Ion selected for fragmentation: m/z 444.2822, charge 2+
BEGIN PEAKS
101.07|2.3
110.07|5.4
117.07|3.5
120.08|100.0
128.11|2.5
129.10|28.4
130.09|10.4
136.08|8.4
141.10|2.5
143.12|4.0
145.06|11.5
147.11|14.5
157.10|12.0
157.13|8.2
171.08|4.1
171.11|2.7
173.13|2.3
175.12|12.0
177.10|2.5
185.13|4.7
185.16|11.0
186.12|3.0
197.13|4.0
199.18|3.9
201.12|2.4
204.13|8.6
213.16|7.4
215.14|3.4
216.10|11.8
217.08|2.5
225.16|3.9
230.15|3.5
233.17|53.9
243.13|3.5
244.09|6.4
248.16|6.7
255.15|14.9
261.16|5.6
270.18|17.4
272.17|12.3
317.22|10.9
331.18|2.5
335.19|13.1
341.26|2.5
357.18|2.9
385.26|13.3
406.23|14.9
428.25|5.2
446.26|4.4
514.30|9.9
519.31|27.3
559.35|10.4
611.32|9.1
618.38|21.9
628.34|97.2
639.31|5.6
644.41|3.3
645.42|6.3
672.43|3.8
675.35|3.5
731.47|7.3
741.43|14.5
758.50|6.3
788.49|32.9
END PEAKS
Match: VGLVLASTK
Probability: 0.99
Lower-ranked matches: none
Mods: none; Bond coverage: 8 of 8; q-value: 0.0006; Organism: Bombyx mori; Measured neutral mass: 886.550 Da
Fragment annotation:
129.10  a2
130.09  y1-NH3
147.11  y1
157.10  b2
230.15  y2-H2O
248.16  y2
270.18  b3
335.19  y3
406.23  y4
519.31  y5
618.38  y6
731.47  y7
788.49  y8

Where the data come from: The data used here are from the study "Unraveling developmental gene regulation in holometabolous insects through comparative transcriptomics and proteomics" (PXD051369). Species of origin: Bombyx mori. Experimental condition: material: whole animal; time: pupa, day 3 post-pupation; stage: pupa. Proteins were subjected to digestion with trypsin. Note that the data were acquired on Orbitrap Exploris 480 with HCD fragmentation.